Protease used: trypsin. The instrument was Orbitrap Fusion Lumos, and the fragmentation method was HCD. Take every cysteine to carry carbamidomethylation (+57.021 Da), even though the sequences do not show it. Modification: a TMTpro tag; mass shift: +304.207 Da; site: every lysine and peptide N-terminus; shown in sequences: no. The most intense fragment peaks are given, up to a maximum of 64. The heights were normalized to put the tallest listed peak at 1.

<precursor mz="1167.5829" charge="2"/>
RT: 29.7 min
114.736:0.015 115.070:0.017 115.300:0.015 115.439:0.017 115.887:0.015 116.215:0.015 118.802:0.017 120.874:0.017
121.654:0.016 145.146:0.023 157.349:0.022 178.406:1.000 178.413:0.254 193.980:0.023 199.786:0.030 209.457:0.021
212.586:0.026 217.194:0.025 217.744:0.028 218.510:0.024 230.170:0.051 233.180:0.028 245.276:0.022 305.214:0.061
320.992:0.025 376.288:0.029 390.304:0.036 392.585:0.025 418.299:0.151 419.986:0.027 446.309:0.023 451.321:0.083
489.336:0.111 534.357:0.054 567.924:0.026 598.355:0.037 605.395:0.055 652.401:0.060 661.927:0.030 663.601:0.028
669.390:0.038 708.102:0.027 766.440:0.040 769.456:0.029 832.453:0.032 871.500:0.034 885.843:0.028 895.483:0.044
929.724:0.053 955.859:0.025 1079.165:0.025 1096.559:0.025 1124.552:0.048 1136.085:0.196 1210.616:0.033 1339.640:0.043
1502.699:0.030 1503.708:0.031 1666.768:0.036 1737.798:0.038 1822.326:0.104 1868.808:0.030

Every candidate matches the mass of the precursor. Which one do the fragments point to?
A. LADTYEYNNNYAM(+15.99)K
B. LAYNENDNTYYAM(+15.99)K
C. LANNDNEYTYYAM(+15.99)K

B

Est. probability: 0.99
Fragment assignments: y1 451.321; y2 598.355; y3 669.390; y4 832.453; y6 1096.559; y7 1210.616; b1 418.299; b2 489.336; b3 652.401; b4 766.440; b5 895.483; b7 1124.552; b9 1339.640; b10 1502.699; y2-CH4SO 534.357; y3-CH4SO 605.395; a1 390.304; cleaved tag 305.214; b10 M+1 1503.708